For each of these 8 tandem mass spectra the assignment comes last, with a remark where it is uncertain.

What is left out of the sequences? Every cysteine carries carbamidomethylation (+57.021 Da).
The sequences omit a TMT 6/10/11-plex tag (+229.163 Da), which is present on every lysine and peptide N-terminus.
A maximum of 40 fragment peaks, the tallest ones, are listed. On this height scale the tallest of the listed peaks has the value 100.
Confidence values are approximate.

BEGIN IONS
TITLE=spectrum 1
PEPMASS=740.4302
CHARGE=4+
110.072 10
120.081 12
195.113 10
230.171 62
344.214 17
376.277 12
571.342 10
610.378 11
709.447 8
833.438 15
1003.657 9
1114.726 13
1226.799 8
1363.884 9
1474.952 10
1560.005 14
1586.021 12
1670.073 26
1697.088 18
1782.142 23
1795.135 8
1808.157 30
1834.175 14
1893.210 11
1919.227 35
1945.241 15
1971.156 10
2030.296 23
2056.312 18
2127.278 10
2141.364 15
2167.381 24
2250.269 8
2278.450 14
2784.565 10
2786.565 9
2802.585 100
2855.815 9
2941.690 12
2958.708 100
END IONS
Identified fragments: {"376.277": "y1", "610.378": "y3", "709.447": "y4", "1795.135": "y9", "344.214": "b1", "571.342": "b3", "833.438": "b5", "2250.269": "b13", "2958.708": "prec", "120.081": "Imm-F", "230.171": "whole tag"}
Call: NLNFDTTEEKLKEVFSK [0.90]
PTMs: only the fixed ones | Intensity explained: 34%

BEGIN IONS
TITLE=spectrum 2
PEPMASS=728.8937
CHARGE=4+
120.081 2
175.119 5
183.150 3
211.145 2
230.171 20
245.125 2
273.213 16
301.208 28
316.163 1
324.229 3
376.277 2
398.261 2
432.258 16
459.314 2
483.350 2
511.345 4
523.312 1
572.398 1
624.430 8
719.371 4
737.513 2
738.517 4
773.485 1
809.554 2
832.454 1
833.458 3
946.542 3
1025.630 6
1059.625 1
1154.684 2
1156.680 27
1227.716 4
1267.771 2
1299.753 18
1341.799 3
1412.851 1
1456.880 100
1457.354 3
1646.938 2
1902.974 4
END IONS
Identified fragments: {"376.277": "y1", "523.312": "y2", "1341.799": "b7", "1902.974": "b12", "459.314": "y2-CH4SO", "572.398": "y3-CH4SO", "120.081": "Imm-F", "230.171": "whole tag"}
Call: FVHEKEIMAEDDQVFLM[Oxidation]K [0.60]

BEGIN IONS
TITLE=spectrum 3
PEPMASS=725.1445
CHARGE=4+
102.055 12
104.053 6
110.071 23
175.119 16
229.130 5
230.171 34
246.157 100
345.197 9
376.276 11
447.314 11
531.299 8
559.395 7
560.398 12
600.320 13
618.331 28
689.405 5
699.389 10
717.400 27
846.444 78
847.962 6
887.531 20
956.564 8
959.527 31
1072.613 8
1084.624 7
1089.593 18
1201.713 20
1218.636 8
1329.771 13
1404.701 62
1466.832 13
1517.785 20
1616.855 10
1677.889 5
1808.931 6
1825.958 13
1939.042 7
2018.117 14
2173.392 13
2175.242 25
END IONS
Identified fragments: {"175.119": "y1", "246.157": "y2", "1201.713": "y9", "1329.771": "y10", "1466.832": "y11", "847.962": "y13 2+", "1825.958": "y14", "1939.042": "y15", "345.197": "b1", "531.299": "b3", "618.331": "b4", "717.400": "b5", "846.444": "b6", "959.527": "b7", "1072.613": "b8", "229.130": "y2-NH3", "1677.889": "y13-NH3", "1808.931": "y14-NH3", "600.320": "b4-H2O", "699.389": "b5-H2O", "689.405": "a5", "102.055": "Imm-E", "104.053": "Imm-M", "110.071": "Imm-H", "230.171": "whole tag"}
Call: DVSSVELLMNNHQGIKAEIDAR [0.99]
PTMs: only the fixed ones | Intensity explained: 67%

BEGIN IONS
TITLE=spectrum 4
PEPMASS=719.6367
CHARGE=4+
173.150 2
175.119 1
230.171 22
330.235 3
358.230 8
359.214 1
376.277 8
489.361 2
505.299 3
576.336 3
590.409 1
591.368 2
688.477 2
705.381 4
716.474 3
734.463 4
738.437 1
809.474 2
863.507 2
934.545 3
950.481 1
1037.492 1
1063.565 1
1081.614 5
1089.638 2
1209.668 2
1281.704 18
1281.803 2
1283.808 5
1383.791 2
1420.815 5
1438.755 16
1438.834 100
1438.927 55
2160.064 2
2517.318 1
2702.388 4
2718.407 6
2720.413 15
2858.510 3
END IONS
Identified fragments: {"376.277": "y1", "591.368": "y3", "738.437": "y4", "809.474": "y5", "1383.791": "y8", "2160.064": "y14", "2517.318": "y15", "359.214": "b1", "716.474": "b2", "1089.638": "b5", "688.477": "a2", "230.171": "whole tag"}
Call: EKPFECNECGKAFSQK [0.90]
PTMs: only the fixed ones | Intensity explained: 15%

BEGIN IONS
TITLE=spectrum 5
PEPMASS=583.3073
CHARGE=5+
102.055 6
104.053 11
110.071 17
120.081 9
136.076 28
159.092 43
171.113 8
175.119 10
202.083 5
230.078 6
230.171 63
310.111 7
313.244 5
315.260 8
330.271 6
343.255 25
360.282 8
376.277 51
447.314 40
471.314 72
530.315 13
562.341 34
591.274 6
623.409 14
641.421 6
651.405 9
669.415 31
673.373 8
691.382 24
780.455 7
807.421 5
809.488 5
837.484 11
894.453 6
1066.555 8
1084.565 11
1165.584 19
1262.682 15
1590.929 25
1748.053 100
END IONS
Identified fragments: {"376.277": "y1", "447.314": "y2", "562.341": "y3", "691.382": "y4", "343.255": "b1", "471.314": "b2", "669.415": "b4", "1084.565": "b7", "673.373": "y4-H2O", "651.405": "b4-H2O", "837.484": "b5-H2O", "1066.555": "b7-H2O", "315.260": "a1", "641.421": "a4", "171.113": "LG internal", "202.083": "NS internal", "230.078": "ND internal", "530.315": "GDK internal", "102.055": "Imm-E", "104.053": "Imm-M", "136.076": "Imm-Y", "159.092": "Imm-W", "230.171": "whole tag"}
Call: LQPTWNDLGDKYNSMEDAK [0.90]
PTMs: only the fixed ones | Intensity explained: 66%

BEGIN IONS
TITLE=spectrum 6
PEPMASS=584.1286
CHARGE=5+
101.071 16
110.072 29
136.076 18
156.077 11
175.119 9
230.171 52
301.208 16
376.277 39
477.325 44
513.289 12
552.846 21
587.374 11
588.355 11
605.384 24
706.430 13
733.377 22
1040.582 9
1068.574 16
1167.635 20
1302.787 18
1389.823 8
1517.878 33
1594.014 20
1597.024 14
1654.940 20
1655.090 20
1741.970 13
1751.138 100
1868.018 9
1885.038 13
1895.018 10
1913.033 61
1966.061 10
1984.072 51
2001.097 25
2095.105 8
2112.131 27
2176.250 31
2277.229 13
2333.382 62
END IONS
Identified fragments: {"376.277": "y1", "477.325": "y2", "605.384": "y3", "706.430": "y4", "301.208": "b1", "513.289": "b3", "733.377": "b5", "1302.787": "b8", "1389.823": "b9", "1517.878": "b10", "1654.940": "b11", "1741.970": "b12", "1913.033": "b14", "1984.072": "b15", "2112.131": "b16", "587.374": "y3-H2O", "588.355": "y3-NH3", "1895.018": "b14-H2O", "1966.061": "b15-H2O", "2095.105": "b16-NH3", "1885.038": "a14", "101.071": "Imm-Q", "110.072": "Imm-H", "136.076": "Imm-Y", "230.171": "whole tag"}
Call: APDGYIVKSQHSGNAQVTQTK [0.99]
PTMs: only the fixed ones | Intensity explained: 60%

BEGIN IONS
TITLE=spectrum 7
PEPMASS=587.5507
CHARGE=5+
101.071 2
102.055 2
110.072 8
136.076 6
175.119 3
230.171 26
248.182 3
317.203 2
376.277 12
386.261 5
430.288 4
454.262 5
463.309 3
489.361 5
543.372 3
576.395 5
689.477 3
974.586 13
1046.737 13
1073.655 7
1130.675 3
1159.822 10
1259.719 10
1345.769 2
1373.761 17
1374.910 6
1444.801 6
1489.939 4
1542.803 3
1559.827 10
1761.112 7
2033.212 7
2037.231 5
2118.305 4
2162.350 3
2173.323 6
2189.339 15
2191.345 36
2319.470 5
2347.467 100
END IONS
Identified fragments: {"376.277": "y1", "489.361": "y2", "576.395": "y3", "689.477": "y4", "1046.737": "y5", "1159.822": "y6", "1374.910": "y8", "1489.939": "y9", "317.203": "b1", "454.262": "b2", "974.586": "b4", "1073.655": "b5", "1130.675": "b6", "1259.719": "b7", "1373.761": "b8", "1444.801": "b9", "1559.827": "b10", "1542.803": "b10-NH3", "1345.769": "a8", "101.071": "Imm-Q", "102.055": "Imm-E", "110.072": "Imm-H", "136.076": "Imm-Y", "230.171": "whole tag"}
Call: SHYKVGENADSQIKLSIK [0.99]
PTMs: only the fixed ones | Intensity explained: 46%

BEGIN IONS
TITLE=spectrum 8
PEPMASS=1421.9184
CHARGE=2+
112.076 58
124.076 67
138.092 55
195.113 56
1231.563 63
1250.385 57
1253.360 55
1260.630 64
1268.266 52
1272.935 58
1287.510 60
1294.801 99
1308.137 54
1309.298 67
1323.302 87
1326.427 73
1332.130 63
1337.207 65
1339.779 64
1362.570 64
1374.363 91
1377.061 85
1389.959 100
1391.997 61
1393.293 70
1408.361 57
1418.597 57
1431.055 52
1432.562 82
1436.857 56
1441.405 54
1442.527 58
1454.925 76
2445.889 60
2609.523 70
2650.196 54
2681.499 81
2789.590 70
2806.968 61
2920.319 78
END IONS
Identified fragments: nothing assigned
Call: KPKENKPLKEEK [0.60]

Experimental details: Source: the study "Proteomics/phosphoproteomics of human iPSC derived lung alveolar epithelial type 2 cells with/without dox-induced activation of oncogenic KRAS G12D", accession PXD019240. Derived from Homo sapiens. The digest was prepared with trypsin. Instrument = Q Exactive HF-X. Where isotope peaks gave a fragment's charge, it was converted to its singly charged m/z.